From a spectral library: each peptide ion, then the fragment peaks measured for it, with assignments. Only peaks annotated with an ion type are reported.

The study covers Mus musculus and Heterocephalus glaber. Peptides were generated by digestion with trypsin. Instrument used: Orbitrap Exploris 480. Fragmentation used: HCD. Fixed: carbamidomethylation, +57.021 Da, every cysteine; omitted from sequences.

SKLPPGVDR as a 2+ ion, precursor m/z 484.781
1) [175.119, 99] <y1>
2) [198.125, 28] <b2-H2O>
3) [216.134, 250] <b2>
4) [272.147, 48] <y5²⁺>
5) [311.208, 188] <b3-H2O>
6) [320.675, 324] <y6²⁺>
7) [329.219, 237] <b3>
8) [466.232, 49] <internal PPGVD>
9) [543.289, 250] <y5>
10) [622.335, 86] <y6-H2O>
11) [623.320, 65] <y6-NH3>
12) [640.342, 999] <y6>
13) [753.424, 282] <y7>
Confidence in the match: 99%

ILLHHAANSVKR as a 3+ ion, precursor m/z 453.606
1) [110.072, 641] <Imm-H>
2) [175.119, 444] <y1>
3) [199.180, 518] <a2>
4) [251.151, 285] <internal LH>
5) [364.235, 249] <internal LLH>
6) [433.239, 240] <y8-NH3²⁺>
7) [441.749, 999] <y8²⁺>
8) [510.277, 584] <y9²⁺>
9) [566.821, 577] <y10²⁺>
10) [603.354, 352] <y5>
11) [623.364, 376] <y11²⁺>
12) [674.394, 327] <y6>
13) [745.430, 927] <y7>
14) [882.491, 683] <y8>
Confidence in the match: 99%

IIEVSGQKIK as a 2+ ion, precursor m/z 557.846
1) [129.103, 239] <y1-H2O>
2) [147.113, 119] <y1>
3) [199.181, 877] <a2>
4) [227.176, 351] <b2>
5) [356.219, 210] <b3>
6) [401.213, 85] <internal SGQK>
7) [501.305, 120] <y9²⁺>
8) [573.370, 144] <y5>
9) [660.403, 456] <y6>
10) [759.478, 403] <y7>
11) [870.506, 194] <y8-H2O>
12) [888.515, 999] <y8>
13) [1001.606, 161] <y9>
Confidence in the match: 99%

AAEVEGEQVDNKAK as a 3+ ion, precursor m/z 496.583
1) [115.087, 999] <a2>
2) [129.103, 245] <y1-H2O>
3) [130.086, 191] <y1-NH3>
4) [143.082, 775] <b2>
5) [201.085, 191] <internal AE>
6) [201.124, 476] <y2-NH3>
7) [229.119, 371] <internal EV>
8) [272.123, 220] <b3>
9) [315.130, 204] <internal GEQ>
10) [346.245, 171] <y3>
11) [393.211, 225] <y7-NH3²⁺>
12) [460.287, 270] <y4>
13) [494.759, 460] <y9²⁺>
14) [550.276, 469] <y10-H2O²⁺>
15) [559.281, 215] <y10²⁺>
16) [575.311, 626] <y5>
17) [608.816, 354] <y11²⁺>
18) [664.338, 208] <y12-H2O²⁺>
19) [664.829, 165] <y12-NH3²⁺>
20) [673.338, 341] <y12²⁺>
21) [674.381, 572] <y6>
22) [785.416, 294] <y7-NH3>
23) [802.446, 312] <y7>
24) [988.503, 622] <y9>
25) [1117.551, 493] <y10>
Confidence in the match: 99%

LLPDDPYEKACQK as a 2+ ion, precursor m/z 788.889
1) [199.181, 208] <a2>
2) [213.088, 101] <internal PD>
3) [328.114, 373] <internal PDD>
4) [506.238, 179] <y4>
5) [512.252, 294] <y8²⁺>
6) [569.759, 103] <y9²⁺>
7) [627.281, 149] <y10²⁺>
8) [634.334, 170] <y5>
9) [666.797, 112] <y11-H2O²⁺>
10) [675.802, 999] <y11²⁺>
11) [763.382, 76] <y6>
12) [1023.500, 501] <y8>
13) [1138.522, 116] <y9>
14) [1253.552, 152] <y10>
15) [1350.612, 227] <y11>
Confidence in the match: 99%